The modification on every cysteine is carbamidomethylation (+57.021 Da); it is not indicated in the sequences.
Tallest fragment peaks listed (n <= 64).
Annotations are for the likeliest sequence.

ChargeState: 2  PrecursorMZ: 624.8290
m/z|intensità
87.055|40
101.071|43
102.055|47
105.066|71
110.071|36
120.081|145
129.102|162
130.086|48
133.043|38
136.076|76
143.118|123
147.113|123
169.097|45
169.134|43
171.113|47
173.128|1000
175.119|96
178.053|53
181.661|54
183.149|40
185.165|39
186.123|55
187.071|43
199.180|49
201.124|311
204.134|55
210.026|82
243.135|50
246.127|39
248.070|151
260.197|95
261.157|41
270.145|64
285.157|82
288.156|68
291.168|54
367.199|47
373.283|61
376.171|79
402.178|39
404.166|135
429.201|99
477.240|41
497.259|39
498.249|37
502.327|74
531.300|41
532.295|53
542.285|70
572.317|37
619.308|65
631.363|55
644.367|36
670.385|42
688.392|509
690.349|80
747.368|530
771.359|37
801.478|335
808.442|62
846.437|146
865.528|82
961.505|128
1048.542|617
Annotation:
- 147.11: y1 +K
- 260.20: y2 +L
- 373.28: y3 +L
- 502.33: y4 +E
- 631.36: y5 +E
- 688.39: y6 +G
- 801.48: y7 +L
- 961.51: y8 +C
- 1048.54: y9 +S
- 201.12: b2 +SL
- 288.16: b3 +S
- 129.10: y1-H2O
- 130.09: y1-NH3
- 670.39: y6-H2O
- 572.32: y10-H2O++
- 270.15: b3-H2O
- 173.13: a2
- 143.12: int(LG-CO)
- 171.11: int(LG)
- 187.07: int(GE)
- 243.14: int(EL)
- 248.07: int(SC)
- 429.20: int(LGEE)
- 102.06: imm E
- 133.04: imm C(cam)
First choice: SLSCLGEELLK, secure
Mods: only the fixed ones; Error: +0.2 ppm; Share of listed intensity explained: 60%; Protein: Inhibitor of nuclear factor kappa-B kinase subunit epsilon (Ikbke, Q9R0T8); Protein positions: 521-531; Species: Mus musculus; Measured neutral mass: 1247.643 Da

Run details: Taxon: Mus musculus. Sample conditions: material: keratinocytes; genotype: Cre-inducible TurboID-MAP3K1 transgenic. The protein sample was treated with trypsin for digestion. Instrument and fragmentation method: Orbitrap Eclipse, HCD.